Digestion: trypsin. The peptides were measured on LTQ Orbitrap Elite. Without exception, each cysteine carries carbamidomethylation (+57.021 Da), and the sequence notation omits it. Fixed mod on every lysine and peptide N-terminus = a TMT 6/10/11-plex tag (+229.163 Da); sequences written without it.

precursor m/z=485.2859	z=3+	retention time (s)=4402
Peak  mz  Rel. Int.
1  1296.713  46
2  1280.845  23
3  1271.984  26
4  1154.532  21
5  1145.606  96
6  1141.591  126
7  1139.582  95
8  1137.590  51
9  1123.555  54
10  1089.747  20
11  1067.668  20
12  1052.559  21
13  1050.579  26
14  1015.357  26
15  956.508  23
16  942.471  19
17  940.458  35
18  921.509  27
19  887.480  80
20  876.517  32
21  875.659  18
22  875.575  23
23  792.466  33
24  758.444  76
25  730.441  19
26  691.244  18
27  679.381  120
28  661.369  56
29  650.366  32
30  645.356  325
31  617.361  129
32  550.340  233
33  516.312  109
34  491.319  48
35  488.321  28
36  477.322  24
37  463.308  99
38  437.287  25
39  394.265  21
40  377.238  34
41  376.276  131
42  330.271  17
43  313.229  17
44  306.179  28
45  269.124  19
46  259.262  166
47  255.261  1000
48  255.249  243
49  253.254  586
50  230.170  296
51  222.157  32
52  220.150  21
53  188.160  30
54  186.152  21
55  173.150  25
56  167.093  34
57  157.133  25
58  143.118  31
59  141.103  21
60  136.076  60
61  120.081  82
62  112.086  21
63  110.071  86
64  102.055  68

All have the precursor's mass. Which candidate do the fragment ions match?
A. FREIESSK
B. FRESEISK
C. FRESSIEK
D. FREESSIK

Option: A; peptide: FREIESSK.

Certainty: 0.99
Annotation:
m/z 102.06: immonium E
m/z 112.09: immonium R-NH3
m/z 120.08: immonium F
m/z 230.17: tag ion
m/z 376.28: y1+
m/z 377.24: b1+
m/z 463.31: y2+
m/z 516.31: b2-NH3+
m/z 550.34: y3+
m/z 645.36: b3-NH3+
m/z 661.37: y4-H2O+
m/z 679.38: y4+
m/z 758.44: b4-NH3+
m/z 792.47: y5+
m/z 887.48: b5-NH3+
m/z 921.51: y6+